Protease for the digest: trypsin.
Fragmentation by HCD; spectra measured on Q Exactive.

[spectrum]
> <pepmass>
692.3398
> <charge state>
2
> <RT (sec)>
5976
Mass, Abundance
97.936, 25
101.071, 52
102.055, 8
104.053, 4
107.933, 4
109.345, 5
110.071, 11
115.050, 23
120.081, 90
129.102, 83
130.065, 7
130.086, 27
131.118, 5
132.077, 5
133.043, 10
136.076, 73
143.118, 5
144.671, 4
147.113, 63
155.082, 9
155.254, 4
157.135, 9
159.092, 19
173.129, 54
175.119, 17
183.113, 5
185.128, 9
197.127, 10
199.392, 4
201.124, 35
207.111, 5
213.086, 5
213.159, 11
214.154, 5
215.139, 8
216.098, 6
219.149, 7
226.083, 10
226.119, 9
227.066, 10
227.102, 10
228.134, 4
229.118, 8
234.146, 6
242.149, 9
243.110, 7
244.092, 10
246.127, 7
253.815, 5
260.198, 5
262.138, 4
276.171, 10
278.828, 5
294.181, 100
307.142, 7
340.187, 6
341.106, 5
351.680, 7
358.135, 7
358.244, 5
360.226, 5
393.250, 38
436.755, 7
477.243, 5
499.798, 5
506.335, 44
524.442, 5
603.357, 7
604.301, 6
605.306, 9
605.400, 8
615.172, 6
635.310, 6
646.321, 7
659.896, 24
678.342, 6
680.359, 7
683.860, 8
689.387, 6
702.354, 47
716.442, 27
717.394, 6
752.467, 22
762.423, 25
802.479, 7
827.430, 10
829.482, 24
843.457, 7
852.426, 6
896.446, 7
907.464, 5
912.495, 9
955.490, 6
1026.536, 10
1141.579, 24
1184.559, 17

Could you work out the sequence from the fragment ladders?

The 2+ precursor at m/z 692.3398 corresponds to a neutral mass of 1382.665 Da.

Starting from water plus a proton (19.018), the y series reads from the C-terminus:
y1 147.113: +128.095 = K
y2 294.181: +147.068 = F
y3 393.250: +99.069 = V
y4 506.335: +113.085 = L/I
y5 605.400: +99.065 = V
y6 752.467: +147.067 = F
y7 912.495: +160.028 = C(+57.02)
y8 1026.536: +114.041 = N
y9 1141.579: +115.043 = D
End of the y ladder to MH+: 242.09 = a gap consistent with N + Q

b fragments, read from the N-terminus, starting with one proton (1.007):
b(n) 115.050: +114.043 = maybe N, or G + G
b(n) 243.110: +128.060 = Q
b(n) 358.135: +115.025 = D

Sequence with mass gaps: <114.043>QDNC[Carbamidomethyl]FVLVFK. Any L could be I.

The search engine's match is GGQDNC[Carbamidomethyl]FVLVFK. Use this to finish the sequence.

Gap 114.043 -> GG (114.043)
Total: 1382.665 Da calculated, 1382.665 Da from the precursor.

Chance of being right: 0.99
Peaks accounted for: [(147.113, "y1"), (294.181, "y2"), (393.250, "y3"), (506.335, "y4"), (605.400, "y5"), (752.467, "y6"), (912.495, "y7"), (1026.536, "y8"), (1141.579, "y9"), (635.310, "y10^2"), (115.050, "b2"), (243.110, "b3"), (358.135, "b4"), (129.102, "y1-H2O"), (130.086, "y1-NH3"), (276.171, "y2-H2O"), (226.083, "b3-NH3"), (341.106, "b4-NH3"), (615.172, "b6-NH3"), (360.226, "internal FVL"), (101.071, "immonium Q"), (120.081, "immonium F"), (133.043, "immonium C(cam)")]